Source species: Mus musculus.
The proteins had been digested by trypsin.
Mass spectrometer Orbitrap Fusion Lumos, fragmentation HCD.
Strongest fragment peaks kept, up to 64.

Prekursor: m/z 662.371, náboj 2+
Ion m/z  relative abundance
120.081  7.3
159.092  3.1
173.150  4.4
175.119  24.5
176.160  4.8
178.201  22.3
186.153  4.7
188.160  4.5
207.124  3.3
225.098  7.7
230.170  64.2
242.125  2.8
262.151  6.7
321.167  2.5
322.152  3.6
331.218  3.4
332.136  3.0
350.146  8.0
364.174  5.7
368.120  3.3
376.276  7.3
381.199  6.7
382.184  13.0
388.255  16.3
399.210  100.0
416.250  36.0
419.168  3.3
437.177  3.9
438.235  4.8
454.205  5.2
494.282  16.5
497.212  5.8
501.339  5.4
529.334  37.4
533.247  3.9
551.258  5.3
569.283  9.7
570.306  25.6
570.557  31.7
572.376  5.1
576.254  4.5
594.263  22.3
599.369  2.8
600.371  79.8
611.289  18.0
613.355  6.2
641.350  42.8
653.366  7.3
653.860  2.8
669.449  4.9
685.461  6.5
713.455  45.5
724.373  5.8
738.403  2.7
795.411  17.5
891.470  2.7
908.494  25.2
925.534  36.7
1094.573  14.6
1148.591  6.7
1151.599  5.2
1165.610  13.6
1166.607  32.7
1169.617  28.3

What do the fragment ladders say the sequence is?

The precursor, m/z 662.371 with charge state 2+, has neutral mass 1322.727 Da.

The y ions, taken from the C-terminus, build up from water plus a proton (19.018):
y1 175.119: +156.101 = R
y2 262.151: +87.032 = S
y3 399.210: +137.059 = H
y5 611.289: +212.079 = a gap that fits D + P (order open)
y6 724.373: +113.084 = L/I
y7 795.411: +71.038 = A
y8 908.494: +113.083 = L/I
Interval from the last y ion to the full peptide (MH+): 415.24 = W with the terminal +229.16

For the b series, read from the N-terminus and start from a proton (1.007):
b1 416.250: +415.243 = W with the terminal +229.16
b2 529.334: +113.084 = L/I
b3 600.371: +71.037 = A
b4 713.455: +113.084 = L/I
b6 925.534: +212.079 = a gap that fits D + P (order open)
Going from the last b ion to the whole peptide (MH+ minus water): 380.19 = unidentified residues

From these steps alone: (+229.16)-WLAL[212.079 Da]HSR. Each L may be isoleucine.

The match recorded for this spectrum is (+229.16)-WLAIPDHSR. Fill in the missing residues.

212.079 = PD (calculated 212.080)
Peptide mass: 1322.730 Da (calculated).

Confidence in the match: 99%
Ions assigned: y(3) at 399.210; b(3) at 600.371; tag ion at 230.170; b(4) at 713.455; b(2) at 529.334; b(6) at 925.534; b(1) at 416.250; y(8) at 908.494; y(1) at 175.119; y(5)-NH3 at 594.263; y(5) at 611.289; y(7) at 795.411; a(1) at 388.255; y(3)-NH3 at 382.184; internal PDH at 350.146; internal HS at 225.098; p-H2O(2+) at 653.366; y(3)-H2O at 381.199; y(2) at 262.151; a(4) at 685.461; y(4)-NH3 at 497.212; y(6) at 724.373; a(2) at 501.339; a(3) at 572.376; internal PDHS at 437.177; imm W at 159.092; p-NH3(2+) at 653.860; y(8)-NH3 at 891.470